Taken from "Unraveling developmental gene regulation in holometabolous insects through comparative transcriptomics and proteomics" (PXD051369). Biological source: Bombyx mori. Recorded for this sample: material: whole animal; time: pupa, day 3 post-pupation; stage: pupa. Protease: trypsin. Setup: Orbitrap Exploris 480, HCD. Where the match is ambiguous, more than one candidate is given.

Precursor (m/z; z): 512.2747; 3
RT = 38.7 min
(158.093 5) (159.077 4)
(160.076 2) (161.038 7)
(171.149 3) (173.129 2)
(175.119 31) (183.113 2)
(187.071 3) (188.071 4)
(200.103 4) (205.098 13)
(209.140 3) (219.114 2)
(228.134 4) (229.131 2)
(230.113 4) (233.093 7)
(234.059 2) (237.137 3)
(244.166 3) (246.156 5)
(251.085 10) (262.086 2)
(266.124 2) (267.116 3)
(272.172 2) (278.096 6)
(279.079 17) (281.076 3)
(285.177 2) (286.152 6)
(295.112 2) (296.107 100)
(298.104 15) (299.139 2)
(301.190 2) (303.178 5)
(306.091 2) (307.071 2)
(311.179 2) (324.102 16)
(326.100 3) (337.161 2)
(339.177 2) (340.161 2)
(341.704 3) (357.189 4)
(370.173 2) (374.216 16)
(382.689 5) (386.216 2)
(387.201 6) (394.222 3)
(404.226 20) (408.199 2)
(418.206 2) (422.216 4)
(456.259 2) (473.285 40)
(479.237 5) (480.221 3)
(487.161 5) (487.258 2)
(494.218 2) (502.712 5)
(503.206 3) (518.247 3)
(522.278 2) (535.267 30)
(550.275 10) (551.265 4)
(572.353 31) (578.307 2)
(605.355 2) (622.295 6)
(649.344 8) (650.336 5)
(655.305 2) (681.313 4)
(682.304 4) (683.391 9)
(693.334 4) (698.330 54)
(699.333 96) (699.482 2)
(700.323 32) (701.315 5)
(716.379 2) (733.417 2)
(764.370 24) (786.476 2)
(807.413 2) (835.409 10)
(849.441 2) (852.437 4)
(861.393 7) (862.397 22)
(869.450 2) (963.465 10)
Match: AAAAHGAVDAQVVQAR [99%]
Mass error: +0.7 ppm
Intensity explained: 28%
Measured neutral mass: 1533.802 Da
Labelled peaks:
y1: 175.119
y2: 246.156
y3: 374.216
y4: 473.285
y5: 572.353
b5: 422.216
b6: 479.237
b7: 550.275
b8: 649.344
b9: 764.370
b9^2: 382.689
b10: 835.409
b10^2: 418.206
b11: 963.465
y1-NH3: 158.093
y2-NH3: 229.131
y3-NH3: 357.189
y4-NH3: 456.259
y6-NH3: 683.391
y8-NH3: 869.450
a5: 394.222
a7: 522.278
a10: 807.413
int(GAV): 228.134
int(AHG): 266.124
int(AAHG): 337.161
Probably mixed in: C[+57.0215]YYMTQR (2+, m/z 511.21): y2 303.178, b2 324.102, y3 404.226, y4 535.267, y5 698.330, y6 861.393